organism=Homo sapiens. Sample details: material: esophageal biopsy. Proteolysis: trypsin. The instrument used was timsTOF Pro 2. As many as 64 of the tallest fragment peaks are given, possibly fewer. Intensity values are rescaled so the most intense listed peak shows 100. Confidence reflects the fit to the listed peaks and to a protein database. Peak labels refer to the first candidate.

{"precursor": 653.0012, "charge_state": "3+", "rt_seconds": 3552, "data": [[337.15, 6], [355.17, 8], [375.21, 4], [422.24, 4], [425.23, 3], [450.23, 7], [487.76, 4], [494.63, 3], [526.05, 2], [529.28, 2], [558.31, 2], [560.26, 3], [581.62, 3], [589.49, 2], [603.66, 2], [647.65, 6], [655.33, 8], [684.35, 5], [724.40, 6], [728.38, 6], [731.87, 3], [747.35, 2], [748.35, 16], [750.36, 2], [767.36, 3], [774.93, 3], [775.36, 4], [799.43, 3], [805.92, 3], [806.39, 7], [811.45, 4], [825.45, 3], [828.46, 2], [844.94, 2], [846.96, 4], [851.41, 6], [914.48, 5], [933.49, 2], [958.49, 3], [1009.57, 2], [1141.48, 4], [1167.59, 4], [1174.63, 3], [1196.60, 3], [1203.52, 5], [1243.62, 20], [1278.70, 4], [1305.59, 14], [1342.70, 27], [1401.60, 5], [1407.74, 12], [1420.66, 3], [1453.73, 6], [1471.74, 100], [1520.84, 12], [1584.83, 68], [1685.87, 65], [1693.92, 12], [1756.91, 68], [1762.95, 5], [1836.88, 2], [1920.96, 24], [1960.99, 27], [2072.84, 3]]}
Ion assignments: 748.35 (y6); 958.49 (y8 +PL); 1243.62 (y10 +ER); 1342.70 (y11 +V); 1471.74 (y12 +E); 1584.83 (y13 +L); 1685.87 (y14 +T); 1756.91 (y15 +A); 914.48 (y16²⁺ +A); 1453.73 (b13); 1278.70 (y11-CH4SO); 1407.74 (y12-CH4SO); 355.17 (b4-H2O)
Peptide: EAATLEVERPLPM(+15.99)EVEK
Probability correct: 99%
Other candidates: nothing close
Mass error: -2.9 ppm | Share of listed intensity explained: 61% | Protein match: Hepatoma-derived growth factor (HDGF, P51858) | Location: 181-197 | Neutral mass: 1955.982 Da